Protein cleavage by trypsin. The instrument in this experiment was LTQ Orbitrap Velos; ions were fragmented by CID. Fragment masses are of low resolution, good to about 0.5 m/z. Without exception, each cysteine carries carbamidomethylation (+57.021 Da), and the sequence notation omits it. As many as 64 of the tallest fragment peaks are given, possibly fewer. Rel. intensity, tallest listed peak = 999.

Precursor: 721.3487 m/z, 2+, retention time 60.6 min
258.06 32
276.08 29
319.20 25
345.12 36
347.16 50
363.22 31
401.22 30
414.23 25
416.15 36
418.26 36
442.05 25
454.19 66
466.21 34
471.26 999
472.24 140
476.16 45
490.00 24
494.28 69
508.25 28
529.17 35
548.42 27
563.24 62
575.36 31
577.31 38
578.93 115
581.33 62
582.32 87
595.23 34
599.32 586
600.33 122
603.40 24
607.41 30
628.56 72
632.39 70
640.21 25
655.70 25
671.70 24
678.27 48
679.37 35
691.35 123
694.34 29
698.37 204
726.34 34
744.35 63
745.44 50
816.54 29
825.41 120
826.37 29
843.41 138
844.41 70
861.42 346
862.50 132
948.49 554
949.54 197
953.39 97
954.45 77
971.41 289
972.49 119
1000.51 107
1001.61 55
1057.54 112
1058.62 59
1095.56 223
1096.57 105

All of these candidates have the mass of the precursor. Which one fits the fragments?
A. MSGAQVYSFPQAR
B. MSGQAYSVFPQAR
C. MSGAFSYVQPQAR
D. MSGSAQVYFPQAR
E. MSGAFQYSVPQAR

C
The number of matched b and y ions is 7 for A, 4 for B, 15 for C, 5 for D and 9 for E.

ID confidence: 99%
Peak identities: 471.26 y4, 599.32 y5, 948.49 y8, 861.42 y7, 971.41 b9, 1095.56 y9, 698.37 y6, 949.54 y8 isotope, 472.24 y4 isotope, 843.41 b8, 862.50 y7 isotope, 600.33 y5 isotope, 825.41 b8-H2O, 972.49 b9 isotope, 1096.57 y9 isotope, 953.39 b9-H2O, 582.32 y5-NH3, 494.28 b5, 454.19 y4-NH3, 744.35 b7, 563.24 b6-H2O, 347.16 b4, 476.16 b5-H2O, 726.34 b7-H2O, 466.21 a5, 258.06 b3-H2O, 276.08 b3, 826.37 b8-H2O isotope, 548.42 y9 2+, 319.20 a4